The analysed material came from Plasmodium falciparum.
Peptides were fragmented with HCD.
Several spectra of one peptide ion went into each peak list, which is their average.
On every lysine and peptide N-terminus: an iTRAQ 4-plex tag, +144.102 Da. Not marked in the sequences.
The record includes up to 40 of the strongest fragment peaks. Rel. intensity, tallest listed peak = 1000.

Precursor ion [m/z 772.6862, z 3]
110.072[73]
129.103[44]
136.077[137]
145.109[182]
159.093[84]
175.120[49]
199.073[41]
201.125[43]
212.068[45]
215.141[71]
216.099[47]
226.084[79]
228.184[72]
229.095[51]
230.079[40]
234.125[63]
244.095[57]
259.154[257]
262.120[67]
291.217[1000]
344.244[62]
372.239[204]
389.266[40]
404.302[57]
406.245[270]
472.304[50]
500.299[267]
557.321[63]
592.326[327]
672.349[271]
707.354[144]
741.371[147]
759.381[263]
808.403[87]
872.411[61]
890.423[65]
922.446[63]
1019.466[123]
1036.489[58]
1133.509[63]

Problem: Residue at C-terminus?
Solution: Lysine (K)

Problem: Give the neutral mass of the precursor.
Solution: 2315.037 Da, calculated as (m/z − 1.00728) × 3.

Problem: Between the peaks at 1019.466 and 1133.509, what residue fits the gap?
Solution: Delta = 114.043; match: asparagine (N) (residue mass 114.043).

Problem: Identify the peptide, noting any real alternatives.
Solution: NIQGDSMENFNNTDWDK
P(correct): 99%
Lower-ranked matches: none close

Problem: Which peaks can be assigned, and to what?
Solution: 291.217 [y1] | 592.326 [y3] | 672.349 [b5] | 406.245 [y2] | 500.299 [b3] | 759.381 [b6] | 259.154 [b1] | 372.239 [b2] | 145.109 [tag ion] | 741.371 [b6-18] | 707.354 [y4] | 1019.466 [b8] | 808.403 [y5] | 159.093 [imm W] | 226.084 [EN-18 internal] | 262.120 [NF internal] | 890.423 [b7] | 234.125 [NF-28 internal] | 557.321 [b4] | 1133.509 [b9] | 922.446 [y6] | 344.244 [a2] | 872.411 [b7-18] | 1036.489 [y7] | 244.095 [EN internal] | 229.095 [NN internal] | 472.304 [a3] | 216.099 [NT internal]

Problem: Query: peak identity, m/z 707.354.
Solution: Peak at m/z 707.354, assigned y4: the last 4 residues (DWDK), charge 1+.

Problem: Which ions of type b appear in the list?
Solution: b1, b2, b3, b4, b5, b6, b7, b8 and b9.

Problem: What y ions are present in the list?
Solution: y1, y2, y3, y4, y5, y6 and y7.